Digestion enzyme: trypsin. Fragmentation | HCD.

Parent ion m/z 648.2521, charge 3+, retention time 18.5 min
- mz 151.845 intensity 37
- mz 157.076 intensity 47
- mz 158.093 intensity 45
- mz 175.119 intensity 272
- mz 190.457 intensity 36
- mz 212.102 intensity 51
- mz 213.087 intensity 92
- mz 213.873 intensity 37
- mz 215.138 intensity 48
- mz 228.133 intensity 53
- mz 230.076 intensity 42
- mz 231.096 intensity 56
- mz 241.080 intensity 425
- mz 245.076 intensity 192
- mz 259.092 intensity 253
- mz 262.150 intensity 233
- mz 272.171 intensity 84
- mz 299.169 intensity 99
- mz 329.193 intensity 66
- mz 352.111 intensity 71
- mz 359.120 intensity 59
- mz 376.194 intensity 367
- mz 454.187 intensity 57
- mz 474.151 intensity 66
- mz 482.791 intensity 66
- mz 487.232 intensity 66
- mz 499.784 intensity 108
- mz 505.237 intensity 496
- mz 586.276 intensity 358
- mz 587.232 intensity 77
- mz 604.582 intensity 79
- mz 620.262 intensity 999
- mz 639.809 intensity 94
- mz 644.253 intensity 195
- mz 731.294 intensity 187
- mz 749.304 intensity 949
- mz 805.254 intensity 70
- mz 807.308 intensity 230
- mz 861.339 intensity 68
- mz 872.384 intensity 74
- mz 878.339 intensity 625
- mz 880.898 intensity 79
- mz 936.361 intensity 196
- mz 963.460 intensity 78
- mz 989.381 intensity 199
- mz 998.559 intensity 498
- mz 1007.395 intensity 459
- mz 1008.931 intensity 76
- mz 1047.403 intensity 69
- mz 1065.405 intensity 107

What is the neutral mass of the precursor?
The m/z less the proton mass (1.00728), all multiplied by 3, is 1941.734 Da.

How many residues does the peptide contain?
It has 17 residues.

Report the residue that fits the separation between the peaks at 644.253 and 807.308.
It works out to 163.055, which fits tyrosine (Y) (residue mass 163.063).

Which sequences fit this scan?
LGGDEDGYEEEEDENSR
Confidence: firm, 99%

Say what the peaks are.
158.093 y1-NH3; 175.119 y1; 228.133 b3; 230.076 int. GGD; 231.096 int. EE-CO; 241.080 int. EE-H2O; 245.076 int. DE; 259.092 int. EE; 262.150 y2; 359.120 int. DEN; 376.194 y3; 454.187 b5-H2O; 487.232 y4-H2O; 505.237 y4; 587.232 b6; 620.262 y5; 644.253 b7; 731.294 y6-H2O; 749.304 y6; 807.308 b8; 878.339 y7; 936.361 b9; 989.381 y8-H2O; 1007.395 y8; 1047.403 b10-H2O; 1065.405 b10

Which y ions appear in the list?
y1, y2, y3, y4, y5, y6, y7 and y8.

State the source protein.
SAP30-binding protein (SAP30BP, Q9UHR5), residues 54 to 70.

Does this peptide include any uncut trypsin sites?
No, none.

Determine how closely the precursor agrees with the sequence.
The calculated m/z equals 648.2522; accordingly, the error equals -0.2 ppm.